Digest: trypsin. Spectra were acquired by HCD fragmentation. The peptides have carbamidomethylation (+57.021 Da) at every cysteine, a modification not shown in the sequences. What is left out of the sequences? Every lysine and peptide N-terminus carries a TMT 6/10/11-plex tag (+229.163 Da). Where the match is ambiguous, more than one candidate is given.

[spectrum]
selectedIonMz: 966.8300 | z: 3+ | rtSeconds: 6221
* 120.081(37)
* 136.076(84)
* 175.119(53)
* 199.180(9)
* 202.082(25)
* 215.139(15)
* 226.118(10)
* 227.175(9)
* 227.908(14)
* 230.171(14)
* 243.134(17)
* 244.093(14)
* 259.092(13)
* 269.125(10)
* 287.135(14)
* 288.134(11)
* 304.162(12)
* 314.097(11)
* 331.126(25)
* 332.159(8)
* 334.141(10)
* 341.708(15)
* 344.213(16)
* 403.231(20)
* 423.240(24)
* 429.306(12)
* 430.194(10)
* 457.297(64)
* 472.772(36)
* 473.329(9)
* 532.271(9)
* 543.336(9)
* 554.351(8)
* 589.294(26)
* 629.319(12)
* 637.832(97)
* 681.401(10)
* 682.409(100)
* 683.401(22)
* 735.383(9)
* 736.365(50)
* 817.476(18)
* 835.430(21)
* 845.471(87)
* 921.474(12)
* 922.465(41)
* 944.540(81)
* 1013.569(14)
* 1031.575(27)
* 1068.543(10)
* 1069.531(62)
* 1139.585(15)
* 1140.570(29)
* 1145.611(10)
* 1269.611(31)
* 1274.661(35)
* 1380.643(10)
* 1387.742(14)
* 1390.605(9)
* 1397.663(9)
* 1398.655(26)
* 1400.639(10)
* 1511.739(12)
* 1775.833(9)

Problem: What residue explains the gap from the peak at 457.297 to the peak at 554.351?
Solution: The gap is 97.054, which matches proline (P), residue mass 97.053.

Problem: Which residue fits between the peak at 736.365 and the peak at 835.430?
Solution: Between the peaks lies a gap of 99.065, matching valine (V), for which the residue mass is 99.068.

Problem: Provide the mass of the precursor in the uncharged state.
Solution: 2897.468 Da, calculated as (m/z − 1.00728) × 3.

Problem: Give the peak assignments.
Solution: 120.08 = imm(F), 136.08 = imm(Y), 175.12 = y(1), 199.18 = internal LL-28, 202.08 = internal SN, 215.14 = internal EL-28, 226.12 = internal PQ, 227.18 = internal LL, 230.17 = whole tag, 243.13 = internal EL, 244.09 = internal NE, 259.09 = internal EE, 287.14 = y(2)-17, 304.16 = y(2), 331.13 = internal SNE, 334.14 = internal FGQ(deam), 344.21 = b(1), 403.23 = y(3), 429.31 = a(2), 430.19 = internal VSNE, 457.30 = b(2), 532.27 = y(4), 554.35 = b(3), 589.29 = y(5), 682.41 = b(4), 736.37 = y(6), 817.48 = a(5), 835.43 = y(7), 845.47 = b(5), 922.47 = y(8), 944.54 = b(6), 1013.57 = b(7)-18, 1031.58 = b(7), 1069.53 = y(9), 1140.57 = y(10), 1145.61 = b(8), 1269.61 = y(11), 1274.66 = b(9), 1380.64 = y(12)-18, 1387.74 = b(10), 1398.66 = y(12), 1511.74 = y(13)

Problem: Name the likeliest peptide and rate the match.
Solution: NLPQYVSNELLEEAFSVFGQ(deam)VER (very strong, 99%)

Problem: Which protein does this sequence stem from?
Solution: Non-POU domain-containing octamer-binding protein (NONO, Q15233), residues 154 to 176.

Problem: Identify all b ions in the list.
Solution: b1, b2, b3, b4, b5, b6, b7, b8, b9 and b10.

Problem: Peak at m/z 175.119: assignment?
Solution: Ion: y(1). m/z: 175.119. Corresponds to the last residue (R), charge 1+.